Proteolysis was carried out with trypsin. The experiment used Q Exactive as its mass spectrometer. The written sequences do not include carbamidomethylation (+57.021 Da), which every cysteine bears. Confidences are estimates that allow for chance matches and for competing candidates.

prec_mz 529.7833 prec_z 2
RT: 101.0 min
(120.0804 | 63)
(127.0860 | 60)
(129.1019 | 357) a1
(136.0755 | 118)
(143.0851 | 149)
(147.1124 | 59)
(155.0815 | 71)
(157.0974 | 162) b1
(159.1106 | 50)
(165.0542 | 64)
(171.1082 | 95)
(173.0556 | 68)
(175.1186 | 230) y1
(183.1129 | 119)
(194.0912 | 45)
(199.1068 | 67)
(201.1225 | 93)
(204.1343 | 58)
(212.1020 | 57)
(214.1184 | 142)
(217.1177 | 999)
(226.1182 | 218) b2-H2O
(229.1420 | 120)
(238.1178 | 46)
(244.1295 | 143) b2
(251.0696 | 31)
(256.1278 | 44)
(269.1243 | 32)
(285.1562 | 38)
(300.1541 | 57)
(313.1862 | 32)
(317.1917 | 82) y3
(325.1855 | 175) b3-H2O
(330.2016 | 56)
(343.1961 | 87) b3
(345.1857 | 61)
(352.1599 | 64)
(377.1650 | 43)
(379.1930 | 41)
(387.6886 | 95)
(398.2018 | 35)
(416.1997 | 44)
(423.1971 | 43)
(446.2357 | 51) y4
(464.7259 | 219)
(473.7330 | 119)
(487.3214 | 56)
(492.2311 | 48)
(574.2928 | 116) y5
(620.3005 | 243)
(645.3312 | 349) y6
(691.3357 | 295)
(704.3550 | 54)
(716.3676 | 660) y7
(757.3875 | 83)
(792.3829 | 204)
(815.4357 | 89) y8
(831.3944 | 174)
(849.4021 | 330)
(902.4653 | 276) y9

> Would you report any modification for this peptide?
Yes - carbamylation on the N-terminus.

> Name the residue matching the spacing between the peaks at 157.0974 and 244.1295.
gap=87.0321; residue=serine (S); residue mass=87.0320

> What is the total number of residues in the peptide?
It has 10 residues.

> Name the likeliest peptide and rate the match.
[Carbamyl]-LSVAAQEAAR
Certainty: 0.85
Other contenders: none found

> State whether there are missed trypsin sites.
Zero missed sites.

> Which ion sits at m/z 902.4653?
Peak m/z 902.4653 -> y9: the last 9 residues (SVAAQEAAR), charge 1+.

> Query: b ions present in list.
b1, b2 and b3.